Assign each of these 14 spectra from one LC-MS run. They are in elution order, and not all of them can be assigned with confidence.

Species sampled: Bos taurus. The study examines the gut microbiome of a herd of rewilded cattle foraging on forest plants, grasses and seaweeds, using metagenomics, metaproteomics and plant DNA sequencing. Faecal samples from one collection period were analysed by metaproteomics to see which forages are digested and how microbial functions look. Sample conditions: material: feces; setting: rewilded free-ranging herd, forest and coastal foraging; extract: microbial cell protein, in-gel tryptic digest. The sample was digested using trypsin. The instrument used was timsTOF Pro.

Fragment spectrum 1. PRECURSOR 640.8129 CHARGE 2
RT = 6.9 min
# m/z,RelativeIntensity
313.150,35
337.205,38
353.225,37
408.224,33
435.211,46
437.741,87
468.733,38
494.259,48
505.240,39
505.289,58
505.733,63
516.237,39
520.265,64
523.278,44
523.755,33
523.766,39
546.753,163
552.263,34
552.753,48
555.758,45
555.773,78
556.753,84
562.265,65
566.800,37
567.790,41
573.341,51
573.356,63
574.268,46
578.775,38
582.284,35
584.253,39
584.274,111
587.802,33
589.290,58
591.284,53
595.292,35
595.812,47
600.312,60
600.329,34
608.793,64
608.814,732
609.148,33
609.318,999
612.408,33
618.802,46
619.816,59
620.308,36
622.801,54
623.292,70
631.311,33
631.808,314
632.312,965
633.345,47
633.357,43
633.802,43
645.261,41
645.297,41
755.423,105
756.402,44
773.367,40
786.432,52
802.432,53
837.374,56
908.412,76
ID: unidentified
Measured neutral mass: 1279.611 Da

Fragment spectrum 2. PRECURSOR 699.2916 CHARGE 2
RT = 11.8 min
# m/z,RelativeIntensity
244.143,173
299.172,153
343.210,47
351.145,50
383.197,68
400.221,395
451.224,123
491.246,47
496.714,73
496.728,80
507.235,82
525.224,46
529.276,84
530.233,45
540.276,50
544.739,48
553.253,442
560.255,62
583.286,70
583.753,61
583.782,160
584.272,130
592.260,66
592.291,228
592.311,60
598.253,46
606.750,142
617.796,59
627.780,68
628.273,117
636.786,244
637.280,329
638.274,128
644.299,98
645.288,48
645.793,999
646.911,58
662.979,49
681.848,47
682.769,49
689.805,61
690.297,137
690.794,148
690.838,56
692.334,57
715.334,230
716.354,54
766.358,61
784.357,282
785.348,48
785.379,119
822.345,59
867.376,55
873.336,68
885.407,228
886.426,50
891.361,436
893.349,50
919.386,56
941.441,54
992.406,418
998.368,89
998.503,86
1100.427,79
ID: no reliable match
Measured neutral mass: 1396.569 Da

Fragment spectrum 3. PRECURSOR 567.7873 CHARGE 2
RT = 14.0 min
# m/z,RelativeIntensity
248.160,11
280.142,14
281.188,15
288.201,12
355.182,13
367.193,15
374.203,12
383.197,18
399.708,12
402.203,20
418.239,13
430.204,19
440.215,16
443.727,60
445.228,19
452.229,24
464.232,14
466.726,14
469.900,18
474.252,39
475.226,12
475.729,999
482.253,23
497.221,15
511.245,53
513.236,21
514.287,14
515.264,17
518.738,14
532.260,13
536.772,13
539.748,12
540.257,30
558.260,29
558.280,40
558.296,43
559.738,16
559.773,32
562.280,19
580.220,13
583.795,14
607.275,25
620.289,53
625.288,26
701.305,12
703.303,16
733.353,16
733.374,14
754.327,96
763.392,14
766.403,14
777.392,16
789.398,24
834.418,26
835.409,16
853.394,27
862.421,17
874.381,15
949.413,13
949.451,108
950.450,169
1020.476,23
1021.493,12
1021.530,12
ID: unidentified
Measured neutral mass: 1133.560 Da

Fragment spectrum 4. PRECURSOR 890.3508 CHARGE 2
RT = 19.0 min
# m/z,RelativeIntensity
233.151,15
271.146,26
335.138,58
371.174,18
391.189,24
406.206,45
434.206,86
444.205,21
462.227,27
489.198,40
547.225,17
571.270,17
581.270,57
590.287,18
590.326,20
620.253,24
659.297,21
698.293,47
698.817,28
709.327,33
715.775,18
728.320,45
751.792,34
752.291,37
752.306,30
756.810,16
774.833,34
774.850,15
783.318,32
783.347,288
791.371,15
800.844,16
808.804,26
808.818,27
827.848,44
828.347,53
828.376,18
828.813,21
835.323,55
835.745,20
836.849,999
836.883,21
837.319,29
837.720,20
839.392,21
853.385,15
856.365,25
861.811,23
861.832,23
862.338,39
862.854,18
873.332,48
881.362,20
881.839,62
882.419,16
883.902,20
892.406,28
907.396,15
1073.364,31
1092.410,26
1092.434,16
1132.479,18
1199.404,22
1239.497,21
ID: not identified
Measured neutral mass: 1778.687 Da

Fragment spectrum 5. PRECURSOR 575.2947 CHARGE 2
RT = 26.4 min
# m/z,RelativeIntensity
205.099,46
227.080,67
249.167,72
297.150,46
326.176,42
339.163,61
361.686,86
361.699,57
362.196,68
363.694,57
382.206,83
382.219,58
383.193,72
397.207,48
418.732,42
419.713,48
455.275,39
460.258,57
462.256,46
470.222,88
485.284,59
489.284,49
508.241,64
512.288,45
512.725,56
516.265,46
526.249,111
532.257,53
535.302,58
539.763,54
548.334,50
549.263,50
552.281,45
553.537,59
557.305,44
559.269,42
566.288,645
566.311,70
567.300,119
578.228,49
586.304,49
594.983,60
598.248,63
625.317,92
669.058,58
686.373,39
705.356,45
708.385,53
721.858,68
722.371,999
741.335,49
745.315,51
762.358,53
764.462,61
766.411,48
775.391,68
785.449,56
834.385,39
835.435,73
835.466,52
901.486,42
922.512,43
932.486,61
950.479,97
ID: no confident match
Measured neutral mass: 1148.575 Da

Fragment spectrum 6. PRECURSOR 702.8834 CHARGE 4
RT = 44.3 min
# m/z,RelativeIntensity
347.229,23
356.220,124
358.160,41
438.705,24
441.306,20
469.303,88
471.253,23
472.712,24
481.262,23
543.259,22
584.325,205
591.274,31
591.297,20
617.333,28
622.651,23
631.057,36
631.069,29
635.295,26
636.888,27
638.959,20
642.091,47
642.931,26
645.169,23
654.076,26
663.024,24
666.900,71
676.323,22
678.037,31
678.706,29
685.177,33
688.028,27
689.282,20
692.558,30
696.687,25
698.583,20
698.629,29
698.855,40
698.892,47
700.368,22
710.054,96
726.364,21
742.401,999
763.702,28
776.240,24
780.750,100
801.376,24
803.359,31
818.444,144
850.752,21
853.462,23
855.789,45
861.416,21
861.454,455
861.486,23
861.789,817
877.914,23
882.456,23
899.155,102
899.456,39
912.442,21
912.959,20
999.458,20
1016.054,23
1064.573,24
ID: LLELDPPPKDNEDLGTRKPVSFTVK (90%)
Chemical formula: C126H206N32O40 | Mass error: -0.9 ppm | Backbone bonds with an ion: 10 of 24 | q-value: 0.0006 | Measured neutral mass: 2807.504 Da
Fragment assignments: y3 = 347.229 | b3 = 356.220 | internal ELD = 358.160 | a4 = 441.306 | b4 = 469.303 | b5 = 584.325 | y12^2+ = 666.900 | b18^3+ = 678.037 | precursor-NH3^4+ = 698.629 | y19^3+ = 710.054 | y20^3+ = 742.401 | y21^3+ = 780.750 | y22^3+ = 818.444 | y23^3+ = 861.454 | y23^3+ M+1 = 861.789 | y24^3+ = 899.155 | y18^2+ = 1016.054 | y19^2+ = 1064.573

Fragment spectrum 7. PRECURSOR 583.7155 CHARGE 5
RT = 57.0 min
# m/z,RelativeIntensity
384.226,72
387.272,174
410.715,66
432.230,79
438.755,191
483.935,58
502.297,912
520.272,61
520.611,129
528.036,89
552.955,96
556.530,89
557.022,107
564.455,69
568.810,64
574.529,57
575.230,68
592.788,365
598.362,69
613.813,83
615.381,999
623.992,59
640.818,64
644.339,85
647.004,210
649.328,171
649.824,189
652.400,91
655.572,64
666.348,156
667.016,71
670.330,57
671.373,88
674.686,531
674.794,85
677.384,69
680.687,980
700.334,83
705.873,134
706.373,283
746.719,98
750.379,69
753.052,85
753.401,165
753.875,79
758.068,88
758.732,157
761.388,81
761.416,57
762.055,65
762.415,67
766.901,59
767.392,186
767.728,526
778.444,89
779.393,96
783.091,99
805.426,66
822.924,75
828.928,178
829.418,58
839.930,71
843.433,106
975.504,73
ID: AVDRDVREGADLLM(ox)VKPGTPYLDIVR (90%)
Chemical formula: C127H212N36O40S | Mass error: +1.0 ppm | Backbone bonds with an ion: 11 of 25 | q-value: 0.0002 | Source protein: Delta-aminolevulinic acid dehydratase (ALAD, Q58DK5) | Measured neutral mass: 2913.541 Da
Fragment assignments: internal KPGT = 384.226 | y3 = 387.272 | y4 = 502.297 | b15^3+ = 552.955 | b11^2+ = 592.788 | y5-NH3 = 598.362 | y5 = 615.381 | b12-NH3^2+ = 640.818 | b18^3+ = 647.004 | b12^2+ = 649.328 | b12^2+ M+1 = 649.824 | b19^3+ = 680.687 | b13^2+ = 705.873 | y6-NH3 = 761.416 | b21^3+ = 767.392 | y6 = 778.444 | b14^2+ = 779.393 | b15^2+ = 828.928 | b23^3+ = 843.433

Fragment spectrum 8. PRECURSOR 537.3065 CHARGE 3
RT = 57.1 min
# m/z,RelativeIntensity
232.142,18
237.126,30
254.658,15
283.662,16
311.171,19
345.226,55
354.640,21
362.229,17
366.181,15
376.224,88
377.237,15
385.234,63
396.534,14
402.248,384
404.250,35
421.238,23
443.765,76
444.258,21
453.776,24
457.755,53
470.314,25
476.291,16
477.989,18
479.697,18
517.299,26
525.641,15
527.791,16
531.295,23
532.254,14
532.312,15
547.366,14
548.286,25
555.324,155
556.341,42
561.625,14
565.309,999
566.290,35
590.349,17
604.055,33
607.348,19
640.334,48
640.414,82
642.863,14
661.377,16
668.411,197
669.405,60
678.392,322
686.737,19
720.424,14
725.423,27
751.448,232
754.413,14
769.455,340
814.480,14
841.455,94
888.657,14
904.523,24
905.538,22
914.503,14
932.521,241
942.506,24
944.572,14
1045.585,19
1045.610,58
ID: no confident match
Measured neutral mass: 1608.898 Da

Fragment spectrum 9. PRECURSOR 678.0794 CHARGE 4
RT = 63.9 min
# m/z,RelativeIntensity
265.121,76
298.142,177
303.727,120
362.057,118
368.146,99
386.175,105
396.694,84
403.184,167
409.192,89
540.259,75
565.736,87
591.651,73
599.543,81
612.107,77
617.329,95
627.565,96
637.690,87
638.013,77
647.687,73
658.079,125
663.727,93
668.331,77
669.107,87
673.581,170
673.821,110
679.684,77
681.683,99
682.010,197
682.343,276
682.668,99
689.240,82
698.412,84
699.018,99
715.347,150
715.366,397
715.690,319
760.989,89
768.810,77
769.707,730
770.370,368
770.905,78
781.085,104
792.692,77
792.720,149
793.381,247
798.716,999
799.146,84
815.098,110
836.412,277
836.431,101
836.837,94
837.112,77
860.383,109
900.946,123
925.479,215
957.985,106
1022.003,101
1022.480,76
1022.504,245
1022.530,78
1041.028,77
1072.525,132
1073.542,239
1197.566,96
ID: DSISYTELDFELIKM(ox)EVKEM(ox)EK (90%)
Chemical formula: C118H189N25O43S2 | Mass error: +2.7 ppm | Backbone bonds with an ion: 6 of 21 | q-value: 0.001 | Source protein: Olfactomedin 4 (OLFM4, F1MVJ8) | Measured neutral mass: 2708.288 Da
Fragment assignments: b3-H2O = 298.142 | b4 = 403.184 | y20^4+ = 627.565 | precursor-H2O^4+ = 673.581 | precursor-NH3^4+ = 673.821 | y16^3+ = 681.683 | y17^3+ = 715.347 | y18^3+ = 769.707 | y19^3+ = 798.716 | y20^3+ = 836.412 | y14^2+ = 900.946 | y16^2+ = 1022.003 | y17^2+ = 1072.525 | y19^2+ = 1197.566

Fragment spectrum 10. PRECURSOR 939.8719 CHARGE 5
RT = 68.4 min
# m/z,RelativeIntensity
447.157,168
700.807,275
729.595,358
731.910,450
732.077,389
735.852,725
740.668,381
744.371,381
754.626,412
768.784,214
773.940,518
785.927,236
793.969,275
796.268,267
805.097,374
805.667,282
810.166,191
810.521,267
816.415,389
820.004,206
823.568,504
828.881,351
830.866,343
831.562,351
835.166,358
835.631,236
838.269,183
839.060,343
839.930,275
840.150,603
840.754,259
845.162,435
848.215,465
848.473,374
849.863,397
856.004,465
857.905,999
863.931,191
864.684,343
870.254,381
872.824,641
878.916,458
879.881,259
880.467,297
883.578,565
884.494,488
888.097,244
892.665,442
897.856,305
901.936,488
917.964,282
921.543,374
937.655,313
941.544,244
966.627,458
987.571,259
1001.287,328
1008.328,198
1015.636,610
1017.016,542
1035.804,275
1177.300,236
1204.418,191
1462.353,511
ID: unassigned
Measured neutral mass: 4694.323 Da

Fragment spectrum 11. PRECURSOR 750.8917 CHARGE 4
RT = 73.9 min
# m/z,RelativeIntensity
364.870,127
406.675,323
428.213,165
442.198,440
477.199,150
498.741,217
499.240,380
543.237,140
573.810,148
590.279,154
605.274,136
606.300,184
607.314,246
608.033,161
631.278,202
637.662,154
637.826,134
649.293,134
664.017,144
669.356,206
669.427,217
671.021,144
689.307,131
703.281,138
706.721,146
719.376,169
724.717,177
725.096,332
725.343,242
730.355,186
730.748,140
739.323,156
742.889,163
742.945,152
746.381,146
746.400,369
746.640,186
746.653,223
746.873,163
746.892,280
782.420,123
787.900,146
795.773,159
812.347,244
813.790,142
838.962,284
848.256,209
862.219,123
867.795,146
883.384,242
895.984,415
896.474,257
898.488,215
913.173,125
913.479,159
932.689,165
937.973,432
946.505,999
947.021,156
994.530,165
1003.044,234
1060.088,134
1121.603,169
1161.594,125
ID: M(ox)VETTAYALLTNLNLKDM(ox)NYVNPVIK (90%)
Chemical formula: C133H218N32O42S2 | Mass error: +1.0 ppm | Backbone bonds with an ion: 10 of 25 | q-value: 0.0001 | Source protein: Complement component 5 (C5, A0A0F6QMJ3) | Measured neutral mass: 2999.538 Da
Fragment assignments: b4 = 477.199 | b6-H2O = 631.278 | b6 = 649.293 | y6 = 669.427 | y18^3+ = 706.721 | precursor-H2O^4+ = 746.381 | precursor-NH3^4+ = 746.640 | precursor-NH3^4+ M+1 = 746.892 | y13^2+ = 782.420 | b7 = 812.347 | y14^2+ = 838.962 | b8 = 883.384 | y15^2+ = 895.984 | y16-NH3^2+ = 937.973 | y16^2+ = 946.505 | y17-NH3^2+ = 994.530 | y17^2+ = 1003.044

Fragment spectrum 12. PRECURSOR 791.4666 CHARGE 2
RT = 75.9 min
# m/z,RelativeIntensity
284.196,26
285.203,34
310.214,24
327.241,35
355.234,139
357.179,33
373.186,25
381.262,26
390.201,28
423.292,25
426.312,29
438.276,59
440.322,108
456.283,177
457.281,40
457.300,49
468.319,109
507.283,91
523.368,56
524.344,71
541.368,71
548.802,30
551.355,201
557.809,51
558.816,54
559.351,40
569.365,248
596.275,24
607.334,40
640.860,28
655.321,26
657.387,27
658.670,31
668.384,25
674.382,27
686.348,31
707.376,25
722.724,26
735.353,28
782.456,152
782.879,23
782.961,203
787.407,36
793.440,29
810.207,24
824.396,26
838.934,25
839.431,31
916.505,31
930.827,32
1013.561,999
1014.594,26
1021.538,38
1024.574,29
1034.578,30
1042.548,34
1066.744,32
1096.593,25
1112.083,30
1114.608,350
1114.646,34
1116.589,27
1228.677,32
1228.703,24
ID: not identified
Measured neutral mass: 1580.919 Da

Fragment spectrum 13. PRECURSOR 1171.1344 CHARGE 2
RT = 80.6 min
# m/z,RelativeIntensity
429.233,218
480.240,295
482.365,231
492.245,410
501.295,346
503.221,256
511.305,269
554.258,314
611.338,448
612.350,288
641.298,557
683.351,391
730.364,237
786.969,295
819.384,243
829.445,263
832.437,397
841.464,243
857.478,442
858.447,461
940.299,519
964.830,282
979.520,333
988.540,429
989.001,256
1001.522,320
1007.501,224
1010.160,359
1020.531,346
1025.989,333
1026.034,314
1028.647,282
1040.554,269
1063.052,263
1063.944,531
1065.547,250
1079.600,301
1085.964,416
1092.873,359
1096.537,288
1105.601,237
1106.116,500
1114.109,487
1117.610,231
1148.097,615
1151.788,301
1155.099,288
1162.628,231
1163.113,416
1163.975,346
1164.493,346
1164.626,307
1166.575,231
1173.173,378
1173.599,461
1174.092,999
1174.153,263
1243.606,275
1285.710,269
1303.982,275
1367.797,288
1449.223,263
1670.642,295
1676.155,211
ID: (pyro)-QATTIIADNIIFLSDQIKEKP (60%); or ARGSASAPRPPGSRPPSAAARAPR (15%)
More than one peptide fits the precursor and some of the fragments.
Measured neutral mass: 2340.254 Da
Fragment assignments for the leading candidate: b5-H2O = 480.240 | y4 = 501.295 | b6 = 611.338 | y7 = 857.478 | b10-NH3 = 1007.501 | y9-NH3 = 1040.554 | precursor-NH3^2+ = 1162.628

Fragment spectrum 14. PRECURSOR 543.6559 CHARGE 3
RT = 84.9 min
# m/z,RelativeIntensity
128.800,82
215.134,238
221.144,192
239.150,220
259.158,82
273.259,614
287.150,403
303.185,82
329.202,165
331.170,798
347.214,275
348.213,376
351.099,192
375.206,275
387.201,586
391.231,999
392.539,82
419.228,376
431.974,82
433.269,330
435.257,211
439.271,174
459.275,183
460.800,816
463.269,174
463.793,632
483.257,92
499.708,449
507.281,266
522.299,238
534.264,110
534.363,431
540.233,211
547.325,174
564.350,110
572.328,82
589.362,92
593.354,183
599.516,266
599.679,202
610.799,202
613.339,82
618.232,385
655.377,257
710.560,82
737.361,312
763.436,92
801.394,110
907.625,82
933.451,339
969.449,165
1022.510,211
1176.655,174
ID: unidentified
Measured neutral mass: 1627.946 Da